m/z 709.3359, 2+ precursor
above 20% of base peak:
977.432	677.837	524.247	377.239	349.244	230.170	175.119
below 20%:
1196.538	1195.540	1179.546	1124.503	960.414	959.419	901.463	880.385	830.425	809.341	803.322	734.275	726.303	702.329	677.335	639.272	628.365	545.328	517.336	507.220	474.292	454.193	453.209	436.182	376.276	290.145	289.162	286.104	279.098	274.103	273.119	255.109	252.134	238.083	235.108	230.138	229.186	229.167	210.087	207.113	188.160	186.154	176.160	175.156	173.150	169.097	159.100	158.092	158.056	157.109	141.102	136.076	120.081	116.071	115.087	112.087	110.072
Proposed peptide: [TMT6plex]-FPAM[Oxidation]SDAYDR
Confidence: high, 99%
Chemical formula: C59[13C]4H93N14[15N]O20S
Share of listed intensity explained: 83%
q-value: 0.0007
Measured neutral mass: 1416.657 Da
Stretches of unproven order: none
Fragment ions:
112.087,immonium R-NH3
120.081,immonium F
136.076,immonium Y
141.102,internal PA-CO
157.109,y1-H2O
158.092,y1-NH3
169.097,internal PA
175.119,y1
207.113,internal AY-CO
230.170,cleaved tag
235.108,internal AY
273.119,y2-NH3
274.103,internal SDA
279.098,internal YD
290.145,y2
349.244,a1
377.239,b1
436.182,y3-NH3
453.209,y3
474.292,b2
507.220,y4-NH3
517.336,a3
524.247,y4
545.328,b3
628.365,b4-CH4SO
639.272,y5
677.335,precursor-CH4SO++
677.837,precursor-CH4SO++ isotope
726.303,y6
809.341,y7-CH4SO
830.425,b6-CH4SO
880.385,y8-CH4SO
901.463,b7-CH4SO
977.432,y9-CH4SO
1179.546,b9-CH4SO

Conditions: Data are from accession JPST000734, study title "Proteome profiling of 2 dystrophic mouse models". Sampled organism(s): Mus musculus. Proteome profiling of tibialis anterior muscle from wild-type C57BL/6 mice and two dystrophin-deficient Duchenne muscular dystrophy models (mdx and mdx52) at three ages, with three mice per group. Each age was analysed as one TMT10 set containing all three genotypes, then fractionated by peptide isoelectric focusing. Conditions of this sample: strain: C57BL/6 background; material: tibialis anterior muscle; health: mixed: healthy and Duchenne muscular dystrophy models; time: 16 weeks of age; multiplexed genotypes: wild type, mdx, mdx52 (3 mice each); fraction: IEF fraction 30. The digesting enzyme was trypsin. Setup: Q Exactive, HCD.